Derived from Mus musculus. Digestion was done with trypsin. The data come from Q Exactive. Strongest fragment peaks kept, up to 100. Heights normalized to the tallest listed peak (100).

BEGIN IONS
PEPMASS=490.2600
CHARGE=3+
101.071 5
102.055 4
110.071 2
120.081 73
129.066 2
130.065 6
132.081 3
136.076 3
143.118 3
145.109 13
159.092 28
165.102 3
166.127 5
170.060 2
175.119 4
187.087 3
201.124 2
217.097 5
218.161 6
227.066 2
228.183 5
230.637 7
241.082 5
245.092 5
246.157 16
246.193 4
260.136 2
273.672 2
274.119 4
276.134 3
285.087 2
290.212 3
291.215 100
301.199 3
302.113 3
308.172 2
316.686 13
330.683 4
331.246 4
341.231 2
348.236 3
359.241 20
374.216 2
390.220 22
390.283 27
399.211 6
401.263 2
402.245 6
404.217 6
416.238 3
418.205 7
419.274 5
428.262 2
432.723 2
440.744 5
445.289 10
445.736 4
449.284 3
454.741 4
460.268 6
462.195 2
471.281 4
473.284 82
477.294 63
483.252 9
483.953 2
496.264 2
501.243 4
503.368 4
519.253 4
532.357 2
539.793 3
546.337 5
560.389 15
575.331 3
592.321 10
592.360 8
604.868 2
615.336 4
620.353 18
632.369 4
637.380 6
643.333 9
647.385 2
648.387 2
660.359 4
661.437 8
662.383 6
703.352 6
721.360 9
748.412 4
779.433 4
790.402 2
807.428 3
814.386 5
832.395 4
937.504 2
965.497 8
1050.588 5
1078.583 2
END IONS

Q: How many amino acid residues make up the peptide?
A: Residue count: 9.

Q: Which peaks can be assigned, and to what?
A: y1 at 291.22, y2 at 477.29, y3 at 592.32, y4 at 721.36, b1 at 246.16, b2 at 359.24, b3 at 473.28, b4 at 620.35, b5 at 748.41, y2-NH3 at 460.27, y2-NH3²⁺ at 230.64, y4-H2O at 703.35, y5-NH3 at 832.40, b2-H2O at 341.23, a1 at 218.16, a2 at 331.25, a3 at 445.29, a4 at 592.36, int. DW-CO at 274.12, int. FQ at 276.13, int. DW at 302.11, immonium Q at 101.07, immonium E at 102.06, immonium F at 120.08, immonium W at 159.09, whole tag at 145.11

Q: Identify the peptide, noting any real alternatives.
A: [iTRAQ4plex]-TINFQEDWK[iTRAQ4plex] [secure, 99%]

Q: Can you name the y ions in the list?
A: y1, y2, y3 and y4.

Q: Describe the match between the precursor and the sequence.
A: Referenced to the computed m/z of 490.2607, the error is -1.4 ppm.

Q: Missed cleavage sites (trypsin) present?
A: No.